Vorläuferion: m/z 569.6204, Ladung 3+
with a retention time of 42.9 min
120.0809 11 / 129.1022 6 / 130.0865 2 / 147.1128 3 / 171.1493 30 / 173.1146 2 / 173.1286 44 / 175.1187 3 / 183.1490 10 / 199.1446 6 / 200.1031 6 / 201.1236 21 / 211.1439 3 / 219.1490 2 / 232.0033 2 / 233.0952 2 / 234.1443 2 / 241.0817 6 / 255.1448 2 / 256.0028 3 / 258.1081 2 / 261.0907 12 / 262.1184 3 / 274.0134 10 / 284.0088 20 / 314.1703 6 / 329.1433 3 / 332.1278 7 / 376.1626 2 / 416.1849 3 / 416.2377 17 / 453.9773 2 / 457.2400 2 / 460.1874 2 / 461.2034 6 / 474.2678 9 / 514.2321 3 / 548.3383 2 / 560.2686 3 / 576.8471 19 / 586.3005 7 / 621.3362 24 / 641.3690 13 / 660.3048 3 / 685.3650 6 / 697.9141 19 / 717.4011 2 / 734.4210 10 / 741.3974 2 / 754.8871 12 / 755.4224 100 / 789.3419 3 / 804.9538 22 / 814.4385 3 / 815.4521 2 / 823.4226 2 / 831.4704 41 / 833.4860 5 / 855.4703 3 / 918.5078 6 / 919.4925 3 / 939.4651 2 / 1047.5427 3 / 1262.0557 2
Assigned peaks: y1 (147.11); y4 (474.27); y5 (621.34); y6 (734.42); y7 (831.47); y7²⁺ (416.24); y8 (918.51); y9 (1047.54); b2 (201.12); b4 (461.20); b6 (660.30); b7 (789.34); y1-H2O (129.10); y1-NH3 (130.09); y4-NH3 (457.24); y6-NH3 (717.40); y7-NH3 (814.44); b5-H2O (514.23); a2 (173.13); internal EAQ (329.14); internal MEA (332.13); internal FNN (376.16); internal MEAQ (460.19); internal PLFNN (586.30); internal PLFNNV (685.37); imm(F) (120.08)
Peptide matches:
  TVMEAQESPLFNNVK | 0.99
Modifications: none; Molecular formula: C74H119N19O25S; Error: +2.8 ppm; Bonds covered: 9 of 14; Organism: Homo sapiens; Observed mass: 1705.839 Da

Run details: This sample is of Homo sapiens origin. Fragmentation by HCD.